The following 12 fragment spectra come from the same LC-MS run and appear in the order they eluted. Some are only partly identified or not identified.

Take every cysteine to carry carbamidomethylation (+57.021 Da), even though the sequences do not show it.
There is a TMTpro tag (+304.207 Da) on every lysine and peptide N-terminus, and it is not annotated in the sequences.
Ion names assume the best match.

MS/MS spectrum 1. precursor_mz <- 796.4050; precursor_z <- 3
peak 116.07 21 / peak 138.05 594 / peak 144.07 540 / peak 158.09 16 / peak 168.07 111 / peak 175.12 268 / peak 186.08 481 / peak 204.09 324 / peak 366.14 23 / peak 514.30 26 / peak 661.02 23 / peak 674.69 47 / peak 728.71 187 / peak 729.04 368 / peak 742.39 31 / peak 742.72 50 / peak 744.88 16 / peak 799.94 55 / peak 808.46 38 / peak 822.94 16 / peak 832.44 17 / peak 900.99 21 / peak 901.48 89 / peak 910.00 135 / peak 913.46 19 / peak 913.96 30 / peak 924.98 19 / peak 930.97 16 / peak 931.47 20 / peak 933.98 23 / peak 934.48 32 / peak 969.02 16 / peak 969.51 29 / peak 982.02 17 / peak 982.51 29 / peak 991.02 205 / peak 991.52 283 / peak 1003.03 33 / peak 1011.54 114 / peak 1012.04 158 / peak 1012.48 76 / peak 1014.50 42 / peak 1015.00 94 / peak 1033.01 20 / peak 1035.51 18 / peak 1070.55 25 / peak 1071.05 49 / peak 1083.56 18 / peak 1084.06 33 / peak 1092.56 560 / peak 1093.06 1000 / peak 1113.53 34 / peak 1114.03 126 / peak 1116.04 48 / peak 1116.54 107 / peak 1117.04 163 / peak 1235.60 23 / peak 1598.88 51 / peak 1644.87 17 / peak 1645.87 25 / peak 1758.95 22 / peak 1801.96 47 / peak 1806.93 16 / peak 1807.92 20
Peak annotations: none
Best candidate: unknown

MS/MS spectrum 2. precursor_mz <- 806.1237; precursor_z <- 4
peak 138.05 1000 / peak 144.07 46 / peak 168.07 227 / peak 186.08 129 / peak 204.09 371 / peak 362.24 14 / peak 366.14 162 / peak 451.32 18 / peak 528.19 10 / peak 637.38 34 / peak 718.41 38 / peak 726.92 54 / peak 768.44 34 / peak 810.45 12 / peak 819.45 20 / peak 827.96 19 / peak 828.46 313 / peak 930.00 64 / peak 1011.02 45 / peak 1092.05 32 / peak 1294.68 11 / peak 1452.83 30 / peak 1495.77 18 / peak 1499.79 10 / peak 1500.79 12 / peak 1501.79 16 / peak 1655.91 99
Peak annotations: 451.32 = y1, 637.38 = y3, 362.24 = b1, 138.05 = HexNAc fragment oxonium, 144.07 = HexNAc fragment oxonium, 168.07 = HexNAc-2H2O oxonium, 186.08 = HexNAc-H2O oxonium, 204.09 = HexNAc oxonium, 366.14 = HexHexNAc oxonium, 528.19 = Hex2HexNAc oxonium, 726.92 = Y0²⁺, 828.46 = Y1²⁺, 930.00 = Y2²⁺, 1011.02 = Y3²⁺, 1092.05 = Y4²⁺, 1452.83 = Y0, 1655.91 = Y1
Best candidate: GPNGSVGEK plus an N-glycan near 1769 Da; its composition is open
Est. probability: 90%

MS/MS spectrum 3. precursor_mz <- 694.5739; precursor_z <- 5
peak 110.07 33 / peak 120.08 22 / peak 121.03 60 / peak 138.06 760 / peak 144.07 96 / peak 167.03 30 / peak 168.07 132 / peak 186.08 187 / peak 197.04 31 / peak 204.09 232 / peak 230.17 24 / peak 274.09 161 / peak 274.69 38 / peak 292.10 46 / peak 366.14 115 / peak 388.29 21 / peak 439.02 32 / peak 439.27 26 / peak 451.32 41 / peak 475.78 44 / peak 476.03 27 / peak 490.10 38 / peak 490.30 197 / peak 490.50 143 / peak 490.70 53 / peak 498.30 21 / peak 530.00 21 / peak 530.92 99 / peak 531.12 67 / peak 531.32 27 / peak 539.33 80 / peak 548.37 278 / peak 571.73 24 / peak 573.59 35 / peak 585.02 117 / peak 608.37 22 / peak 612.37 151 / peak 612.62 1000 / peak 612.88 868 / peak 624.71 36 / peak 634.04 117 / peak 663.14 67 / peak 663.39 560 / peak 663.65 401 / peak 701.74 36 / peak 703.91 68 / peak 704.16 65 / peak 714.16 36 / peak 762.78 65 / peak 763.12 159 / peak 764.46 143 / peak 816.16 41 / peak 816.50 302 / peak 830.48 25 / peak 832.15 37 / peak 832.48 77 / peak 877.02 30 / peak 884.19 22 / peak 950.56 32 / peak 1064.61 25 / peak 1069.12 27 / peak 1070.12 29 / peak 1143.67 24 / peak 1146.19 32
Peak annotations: 451.32 = y1, 548.37 = y2, 274.69 = y2²⁺, 498.30 = b3²⁺, 539.33 = b6³⁺, 877.02 = b7²⁺, 585.02 = b7³⁺, 950.56 = b8²⁺, 634.04 = b8³⁺, 138.06 = HexNAc fragment oxonium, 144.07 = HexNAc fragment oxonium, 168.07 = HexNAc-2H2O oxonium, 186.08 = HexNAc-H2O oxonium, 204.09 = HexNAc oxonium, 274.09 = NeuAc-H2O oxonium, 292.10 = NeuAc oxonium, 366.14 = HexHexNAc oxonium, 490.30 = Y0⁵⁺, 530.92 = Y1⁵⁺, 612.62 = Y0⁴⁺, 663.39 = Y1⁴⁺, 816.50 = Y0³⁺, 884.19 = Y1³⁺, 110.07 = immonium H, 120.08 = immonium F, 490.50 = Y0⁵⁺ M+1, 490.70 = Y0⁵⁺ M+2, 531.12 = Y1⁵⁺ M+1, 531.32 = Y1⁵⁺ M+2, 612.88 = Y0⁴⁺ M+1, 663.65 = Y1⁴⁺ M+1
Best candidate: KEESTKHFPK with O-linked sugar of composition HexNAc2Hex2NeuAc1 (+1021.360 Da); the site is not settled
Est. probability: 90%

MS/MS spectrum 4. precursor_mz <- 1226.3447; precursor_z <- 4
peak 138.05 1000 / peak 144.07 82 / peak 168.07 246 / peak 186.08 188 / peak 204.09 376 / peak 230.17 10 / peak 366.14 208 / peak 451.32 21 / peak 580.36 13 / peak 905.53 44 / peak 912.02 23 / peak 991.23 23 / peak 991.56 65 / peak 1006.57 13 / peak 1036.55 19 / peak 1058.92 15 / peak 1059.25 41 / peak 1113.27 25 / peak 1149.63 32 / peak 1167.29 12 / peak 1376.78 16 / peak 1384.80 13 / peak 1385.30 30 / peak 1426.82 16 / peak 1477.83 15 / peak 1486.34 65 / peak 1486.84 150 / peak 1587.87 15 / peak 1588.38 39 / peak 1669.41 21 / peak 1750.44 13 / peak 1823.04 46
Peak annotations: 451.32 = y1, 580.36 = y2, 905.53 = y5, 1006.57 = y6, 1823.04 = y11, 912.02 = y11²⁺, 138.05 = HexNAc fragment oxonium, 144.07 = HexNAc fragment oxonium, 168.07 = HexNAc-2H2O oxonium, 186.08 = HexNAc-H2O oxonium, 204.09 = HexNAc oxonium, 366.14 = HexHexNAc oxonium, 991.23 = Y1³⁺, 1058.92 = Y2³⁺, 1384.80 = Y0²⁺, 1486.34 = Y1²⁺, 1587.87 = Y2²⁺, 991.56 = Y1³⁺ M+1, 1059.25 = Y2³⁺ M+1, 1385.30 = Y0²⁺ M+1, 1486.84 = Y1²⁺ M+1, 1588.38 = Y2²⁺ M+1
Best candidate: NETLALPAESKTPEVEK plus an N-glycan near 2134 Da; its composition is open
Est. probability: 90%

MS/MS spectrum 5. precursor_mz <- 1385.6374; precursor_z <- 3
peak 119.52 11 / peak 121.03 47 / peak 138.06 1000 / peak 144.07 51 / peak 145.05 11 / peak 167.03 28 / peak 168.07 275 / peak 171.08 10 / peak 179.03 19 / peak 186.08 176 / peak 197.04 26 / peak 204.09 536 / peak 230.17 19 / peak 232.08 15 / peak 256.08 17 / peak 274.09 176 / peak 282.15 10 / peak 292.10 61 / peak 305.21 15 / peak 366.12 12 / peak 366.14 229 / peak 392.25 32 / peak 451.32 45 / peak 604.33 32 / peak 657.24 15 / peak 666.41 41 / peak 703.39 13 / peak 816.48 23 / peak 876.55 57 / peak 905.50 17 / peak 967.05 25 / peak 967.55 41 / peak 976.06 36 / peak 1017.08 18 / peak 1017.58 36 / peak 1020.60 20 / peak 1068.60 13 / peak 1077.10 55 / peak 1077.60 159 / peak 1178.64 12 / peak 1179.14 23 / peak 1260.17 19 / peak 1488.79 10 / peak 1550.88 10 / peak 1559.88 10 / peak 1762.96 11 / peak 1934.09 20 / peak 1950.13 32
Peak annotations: 451.32 = y1, 666.41 = y3, 876.55 = y5, 1020.60 = y7, 392.25 = b1, 604.33 = b3, 703.39 = b4, 816.48 = b5, 138.06 = HexNAc fragment oxonium, 144.07 = HexNAc fragment oxonium, 168.07 = HexNAc-2H2O oxonium, 186.08 = HexNAc-H2O oxonium, 204.09 = HexNAc oxonium, 274.09 = NeuAc-H2O oxonium, 292.10 = NeuAc oxonium, 366.14 = HexHexNAc oxonium, 657.24 = HexHexNAcNeuAc oxonium, 1077.10 = Y1²⁺, 1178.64 = Y2²⁺, 1950.13 = Y0, 305.21 = tag ion, 1179.14 = Y2²⁺ M+1
Best candidate: SPDVIN(HexNAc4Hex5NeuAc2)GSPISQK
Est. probability: 90%
Calculated mass: 4153.8803 Da
Mass error: +2.4 ppm
Matched intensity: 82%
Cleavages seen: 8 of 12
Species: Homo sapiens
Residues the ladder does not order: P2-D3, G7-S8, P9-I10, S11-Q12

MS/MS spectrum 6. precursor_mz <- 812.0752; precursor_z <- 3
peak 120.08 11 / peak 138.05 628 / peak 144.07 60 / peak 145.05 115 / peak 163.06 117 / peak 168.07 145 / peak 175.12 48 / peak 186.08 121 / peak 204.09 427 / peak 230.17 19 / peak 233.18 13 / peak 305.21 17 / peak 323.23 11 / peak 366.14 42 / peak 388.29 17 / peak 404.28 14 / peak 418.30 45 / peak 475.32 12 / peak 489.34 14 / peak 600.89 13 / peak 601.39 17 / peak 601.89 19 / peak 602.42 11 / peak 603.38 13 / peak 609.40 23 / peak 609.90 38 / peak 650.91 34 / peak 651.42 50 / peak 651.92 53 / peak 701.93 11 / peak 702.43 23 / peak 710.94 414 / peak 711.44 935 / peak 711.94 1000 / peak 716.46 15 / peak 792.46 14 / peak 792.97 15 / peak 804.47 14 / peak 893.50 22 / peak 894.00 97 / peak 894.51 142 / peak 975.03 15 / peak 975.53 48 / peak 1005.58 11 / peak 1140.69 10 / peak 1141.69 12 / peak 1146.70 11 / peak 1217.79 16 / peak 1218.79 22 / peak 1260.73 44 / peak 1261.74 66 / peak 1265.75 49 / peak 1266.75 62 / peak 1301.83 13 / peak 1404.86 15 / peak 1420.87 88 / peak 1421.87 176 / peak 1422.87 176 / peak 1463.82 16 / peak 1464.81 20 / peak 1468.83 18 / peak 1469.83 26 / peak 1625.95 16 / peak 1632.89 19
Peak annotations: 175.12 = y1, 418.30 = b1, 489.34 = b2, 602.42 = b3, 716.46 = b4, 138.05 = HexNAc fragment oxonium, 144.07 = HexNAc fragment oxonium, 168.07 = HexNAc-2H2O oxonium, 186.08 = HexNAc-H2O oxonium, 204.09 = HexNAc oxonium, 366.14 = HexHexNAc oxonium, 609.40 = Y0²⁺, 710.94 = Y1²⁺, 893.50 = Y3²⁺, 1217.79 = Y0, 1420.87 = Y1, 305.21 = tag ion, 1218.79 = Y0 M+1
Best candidate: LALN(HexNAc2Hex5)LTLR
Est. probability: 90%
Calculated mass: 2433.2057 Da
Mass error: -0.8 ppm
Matched intensity: 37%
Cleavages seen: 5 of 7
Species: Homo sapiens
Residues the ladder does not order: L5-L7

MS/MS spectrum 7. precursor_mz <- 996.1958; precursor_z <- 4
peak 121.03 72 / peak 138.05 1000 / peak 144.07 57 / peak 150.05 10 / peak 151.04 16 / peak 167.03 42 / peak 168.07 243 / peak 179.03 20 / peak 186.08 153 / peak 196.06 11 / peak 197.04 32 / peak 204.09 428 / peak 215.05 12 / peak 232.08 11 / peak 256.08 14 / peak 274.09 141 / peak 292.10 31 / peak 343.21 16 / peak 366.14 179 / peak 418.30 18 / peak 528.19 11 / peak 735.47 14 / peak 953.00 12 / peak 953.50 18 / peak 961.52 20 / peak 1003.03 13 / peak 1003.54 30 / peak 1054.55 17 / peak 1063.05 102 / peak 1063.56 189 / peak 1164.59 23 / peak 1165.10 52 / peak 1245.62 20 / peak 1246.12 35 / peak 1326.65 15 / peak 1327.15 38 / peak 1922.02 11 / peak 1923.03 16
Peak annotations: 343.21 = y3, 418.30 = b1, 735.47 = b4, 138.05 = HexNAc fragment oxonium, 144.07 = HexNAc fragment oxonium, 168.07 = HexNAc-2H2O oxonium, 186.08 = HexNAc-H2O oxonium, 204.09 = HexNAc oxonium, 274.09 = NeuAc-H2O oxonium, 292.10 = NeuAc oxonium, 366.14 = HexHexNAc oxonium, 528.19 = Hex2HexNAc oxonium, 961.52 = Y0²⁺, 1063.05 = Y1²⁺, 1164.59 = Y2²⁺, 1245.62 = Y3²⁺, 1326.65 = Y4²⁺, 1922.02 = Y0, 1063.56 = Y1²⁺ M+1, 1165.10 = Y2²⁺ M+1, 1246.12 = Y3²⁺ M+1, 1327.15 = Y4²⁺ M+1, 1923.03 = Y0 M+1
Best candidate: LGFLGNQSQGCLPAR carrying about 2060 Da of N-glycan of unsettled composition
Est. probability: 90%

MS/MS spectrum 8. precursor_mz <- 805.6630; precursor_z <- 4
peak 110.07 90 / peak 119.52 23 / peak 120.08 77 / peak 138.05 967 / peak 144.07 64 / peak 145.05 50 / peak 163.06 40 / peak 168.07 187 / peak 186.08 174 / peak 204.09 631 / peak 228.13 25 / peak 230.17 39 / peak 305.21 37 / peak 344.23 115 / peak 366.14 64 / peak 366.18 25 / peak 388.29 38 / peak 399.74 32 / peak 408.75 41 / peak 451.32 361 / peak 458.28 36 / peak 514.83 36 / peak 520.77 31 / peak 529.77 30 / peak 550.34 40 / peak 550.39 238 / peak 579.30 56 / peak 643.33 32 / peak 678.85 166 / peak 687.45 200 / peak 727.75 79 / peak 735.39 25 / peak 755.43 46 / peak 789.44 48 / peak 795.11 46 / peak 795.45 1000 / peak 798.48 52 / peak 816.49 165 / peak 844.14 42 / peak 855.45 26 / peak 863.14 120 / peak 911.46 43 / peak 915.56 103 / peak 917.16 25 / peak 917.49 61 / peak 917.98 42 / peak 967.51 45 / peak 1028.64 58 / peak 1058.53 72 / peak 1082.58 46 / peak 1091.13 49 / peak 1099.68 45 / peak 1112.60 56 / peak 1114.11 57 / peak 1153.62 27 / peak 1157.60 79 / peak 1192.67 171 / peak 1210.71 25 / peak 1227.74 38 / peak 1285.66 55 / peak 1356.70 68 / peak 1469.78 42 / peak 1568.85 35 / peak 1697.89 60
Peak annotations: 451.32 = y1, 550.39 = y2, 687.45 = y3, 344.23 = y3²⁺, 816.49 = y4, 408.75 = y4²⁺, 915.56 = y5, 458.28 = y5²⁺, 1028.64 = y6, 514.83 = y6²⁺, 1099.68 = y7, 550.34 = y7²⁺, 1227.74 = y8, 855.45 = b5, 1082.58 = b7, 1153.62 = b8, 798.48 = y4-H2O, 399.74 = y4-H2O²⁺, 1210.71 = y8-NH3, 138.05 = HexNAc fragment oxonium, 144.07 = HexNAc fragment oxonium, 168.07 = HexNAc-2H2O oxonium, 186.08 = HexNAc-H2O oxonium, 204.09 = HexNAc oxonium, 366.14 = HexHexNAc oxonium, 727.75 = Y0³⁺, 795.45 = Y1³⁺, 844.14 = Y1+Fuc³⁺, 863.14 = Y2³⁺, 917.16 = Y3³⁺, 1091.13 = Y0²⁺, 1192.67 = Y1²⁺, 228.13 = internal VQ, 366.18 = internal VEH, 110.07 = immonium H, 120.08 = immonium F, 305.21 = tag ion, 917.49 = Y3³⁺ M+1
Best candidate: TN(HexNAc2Hex3Fuc1)STFVQALVEHVK
Est. probability: 90%
Calculated mass: 3218.6202 Da
Mass error: +0.8 ppm
Matched intensity: 81%
Cleavages seen: 9 of 13
Species: Homo sapiens
Residues the ladder does not order: T1-F5

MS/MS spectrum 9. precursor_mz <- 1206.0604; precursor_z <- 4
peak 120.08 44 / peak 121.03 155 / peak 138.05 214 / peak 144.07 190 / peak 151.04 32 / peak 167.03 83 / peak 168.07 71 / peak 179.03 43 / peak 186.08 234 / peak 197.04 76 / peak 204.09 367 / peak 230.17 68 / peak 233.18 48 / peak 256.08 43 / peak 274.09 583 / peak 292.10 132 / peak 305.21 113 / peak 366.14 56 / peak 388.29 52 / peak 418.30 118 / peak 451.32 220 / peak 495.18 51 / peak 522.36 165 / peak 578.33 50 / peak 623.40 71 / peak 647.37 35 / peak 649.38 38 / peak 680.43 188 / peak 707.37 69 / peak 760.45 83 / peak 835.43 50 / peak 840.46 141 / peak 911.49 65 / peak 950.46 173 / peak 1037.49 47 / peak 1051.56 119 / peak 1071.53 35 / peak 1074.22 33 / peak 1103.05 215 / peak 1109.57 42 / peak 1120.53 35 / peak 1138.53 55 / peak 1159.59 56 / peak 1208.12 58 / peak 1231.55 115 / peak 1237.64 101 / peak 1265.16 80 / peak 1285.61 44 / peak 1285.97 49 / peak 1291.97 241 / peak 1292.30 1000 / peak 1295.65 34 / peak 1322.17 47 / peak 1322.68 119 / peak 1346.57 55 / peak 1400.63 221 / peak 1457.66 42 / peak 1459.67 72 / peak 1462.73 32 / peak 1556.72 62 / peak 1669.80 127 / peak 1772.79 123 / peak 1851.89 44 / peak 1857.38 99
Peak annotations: 451.32 = y1, 522.36 = y2, 623.40 = y3, 680.43 = y4, 840.46 = y5, 911.49 = y6, 1071.53 = y7, 1231.55 = y8, 1346.57 = y9, 1459.67 = y10, 1669.80 = y12, 1051.56 = y13²⁺, 1159.59 = y15²⁺, 1237.64 = y17²⁺, 1462.73 = y21²⁺, 418.30 = b1, 578.33 = b2, 707.37 = b3, 835.43 = b4, 950.46 = b5, 1037.49 = b6, 1138.53 = b7, 1285.61 = b8, 1400.63 = b9, 1457.66 = b10, 1556.72 = b11, 1772.79 = b13, 1103.05 = b14²⁺, 1208.12 = b16²⁺, 1322.17 = b18²⁺, 1120.53 = b7-H2O, 138.05 = HexNAc fragment oxonium, 144.07 = HexNAc fragment oxonium, 168.07 = HexNAc-2H2O oxonium, 186.08 = HexNAc-H2O oxonium, 204.09 = HexNAc oxonium, 274.09 = NeuAc-H2O oxonium, 292.10 = NeuAc oxonium, 366.14 = HexHexNAc oxonium, 1291.97 = Y0³⁺, 649.38 = internal TDK, 120.08 = immonium F, 305.21 = tag ion, 1292.30 = Y0³⁺ M+1, 1322.68 = b18²⁺ M+1
Best candidate: LCEQDSTFDGVTDKPILDCCACGTAK and O-linked sugar of composition HexNAc1Hex1NeuAc2 (+947.323 Da), position not fixed by the fragments
Est. probability: 90%

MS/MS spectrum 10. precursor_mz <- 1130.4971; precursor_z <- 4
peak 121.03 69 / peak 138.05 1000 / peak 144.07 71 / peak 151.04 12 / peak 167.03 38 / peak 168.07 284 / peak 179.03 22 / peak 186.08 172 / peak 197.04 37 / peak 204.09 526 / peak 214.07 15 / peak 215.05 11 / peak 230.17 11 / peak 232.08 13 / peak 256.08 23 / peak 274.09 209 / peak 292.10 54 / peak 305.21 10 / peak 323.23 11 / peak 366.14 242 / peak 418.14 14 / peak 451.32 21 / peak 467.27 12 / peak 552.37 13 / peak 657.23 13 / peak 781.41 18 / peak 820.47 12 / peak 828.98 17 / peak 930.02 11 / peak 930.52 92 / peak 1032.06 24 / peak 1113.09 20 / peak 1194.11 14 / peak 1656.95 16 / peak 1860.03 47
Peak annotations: 451.32 = y1, 552.37 = y2, 781.41 = b5, 138.05 = HexNAc fragment oxonium, 144.07 = HexNAc fragment oxonium, 168.07 = HexNAc-2H2O oxonium, 186.08 = HexNAc-H2O oxonium, 204.09 = HexNAc oxonium, 274.09 = NeuAc-H2O oxonium, 292.10 = NeuAc oxonium, 366.14 = HexHexNAc oxonium, 657.23 = HexHexNAcNeuAc oxonium, 828.98 = Y0²⁺, 930.52 = Y1²⁺, 1032.06 = Y2²⁺, 1113.09 = Y3²⁺, 1194.11 = Y4²⁺, 1656.95 = Y0, 1860.03 = Y1, 305.21 = tag ion
Best candidate: AFGSNPN(HexNAc5Hex6NeuAc3)LTK as its M+1 isotope
Est. probability: 90%
Calculated mass: 4516.9493 Da
Matched intensity: 90%
Cleavages seen: 3 of 9
Species: Homo sapiens
Residues the ladder does not order: A1-N5, P6-L8

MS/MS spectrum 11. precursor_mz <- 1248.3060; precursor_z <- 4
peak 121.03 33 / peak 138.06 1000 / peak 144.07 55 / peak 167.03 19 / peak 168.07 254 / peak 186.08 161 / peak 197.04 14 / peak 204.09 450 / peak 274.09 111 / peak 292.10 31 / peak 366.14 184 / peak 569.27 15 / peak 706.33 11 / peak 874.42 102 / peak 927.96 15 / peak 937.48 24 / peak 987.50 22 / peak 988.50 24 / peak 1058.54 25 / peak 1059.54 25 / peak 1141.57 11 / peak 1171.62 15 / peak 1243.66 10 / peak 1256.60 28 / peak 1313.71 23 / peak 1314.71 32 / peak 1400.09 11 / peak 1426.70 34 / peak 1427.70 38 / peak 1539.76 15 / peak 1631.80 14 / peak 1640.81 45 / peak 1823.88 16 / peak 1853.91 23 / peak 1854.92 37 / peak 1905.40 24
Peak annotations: none
Best candidate: unknown

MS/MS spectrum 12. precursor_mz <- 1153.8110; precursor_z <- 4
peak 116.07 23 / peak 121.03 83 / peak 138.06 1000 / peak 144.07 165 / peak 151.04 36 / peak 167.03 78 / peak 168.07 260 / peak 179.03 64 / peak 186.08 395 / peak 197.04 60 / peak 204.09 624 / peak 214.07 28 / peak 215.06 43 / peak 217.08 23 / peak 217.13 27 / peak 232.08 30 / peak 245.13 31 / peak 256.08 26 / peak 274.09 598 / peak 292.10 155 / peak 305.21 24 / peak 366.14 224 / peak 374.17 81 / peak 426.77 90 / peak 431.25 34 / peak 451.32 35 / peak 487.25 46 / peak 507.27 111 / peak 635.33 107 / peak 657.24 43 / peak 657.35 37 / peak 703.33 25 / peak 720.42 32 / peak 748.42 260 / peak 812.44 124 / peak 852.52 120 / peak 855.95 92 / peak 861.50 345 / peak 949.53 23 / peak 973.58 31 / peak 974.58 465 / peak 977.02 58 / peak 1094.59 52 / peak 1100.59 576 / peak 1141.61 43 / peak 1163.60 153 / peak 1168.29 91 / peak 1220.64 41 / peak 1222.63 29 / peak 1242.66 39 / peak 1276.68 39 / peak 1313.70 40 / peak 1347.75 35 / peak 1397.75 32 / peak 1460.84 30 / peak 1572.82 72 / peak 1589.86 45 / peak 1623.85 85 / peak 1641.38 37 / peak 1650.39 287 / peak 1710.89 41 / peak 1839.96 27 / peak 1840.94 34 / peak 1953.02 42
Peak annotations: 451.32 = y1, 852.52 = y5, 426.77 = y5²⁺, 1141.61 = y8, 1242.66 = y9, 1313.70 = y10, 657.35 = y10²⁺, 1623.85 = y13, 812.44 = y13²⁺, 1710.89 = y14, 855.95 = y14²⁺, 1953.02 = y16, 977.02 = y16²⁺, 1163.60 = y19²⁺, 1276.68 = y21²⁺, 507.27 = b2, 635.33 = b3, 748.42 = b4, 861.50 = b5, 974.58 = b6, 1347.75 = b9, 1460.84 = b10, 1589.86 = b11, 949.53 = y6-H2O, 720.42 = a4, 138.06 = HexNAc fragment oxonium, 144.07 = HexNAc fragment oxonium, 168.07 = HexNAc-2H2O oxonium, 186.08 = HexNAc-H2O oxonium, 204.09 = HexNAc oxonium, 274.09 = NeuAc-H2O oxonium, 292.10 = NeuAc oxonium, 366.14 = HexHexNAc oxonium, 657.24 = HexHexNAcNeuAc oxonium, 1100.59 = Y0³⁺, 1168.29 = Y1³⁺, 1650.39 = Y0²⁺, 217.08 = internal ES, 217.13 = internal PF-CO, 245.13 = internal PF, 374.17 = internal PFE, 487.25 = internal LPFE, 703.33 = internal PFELES, 305.21 = tag ion
Best candidate: SDQLILPFELESPNVATSSDSGTRK + O-linked sugar of composition HexNAc2Hex2NeuAc2 (+1312.455 Da) (site open)
Est. probability: 90%

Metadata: Species: Homo sapiens. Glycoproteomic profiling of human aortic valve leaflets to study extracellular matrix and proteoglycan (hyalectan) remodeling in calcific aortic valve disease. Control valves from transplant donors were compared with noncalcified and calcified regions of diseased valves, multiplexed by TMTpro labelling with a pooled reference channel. Guanidine HCl extracts of valve leaflets; reduction, alkylation, trypsin/LysC digestion, C18 cleanup, TMTpro 16plex labelling, HILIC-Z glycopeptide enrichment into 16 fractions; nanoLC C18 on Orbitrap Ascend with HCD-alt-EThcD. Experimental condition: material: aortic valve leaflet; extract: guanidine HCl extract, glycopeptide enriched (HILIC-Z); multiplexed groups: control valve, noncalcified and calcified regions of diseased valve, pooled reference. The digest was prepared with trypsin. MS/MS on Orbitrap Ascend, fragmentation by HCD.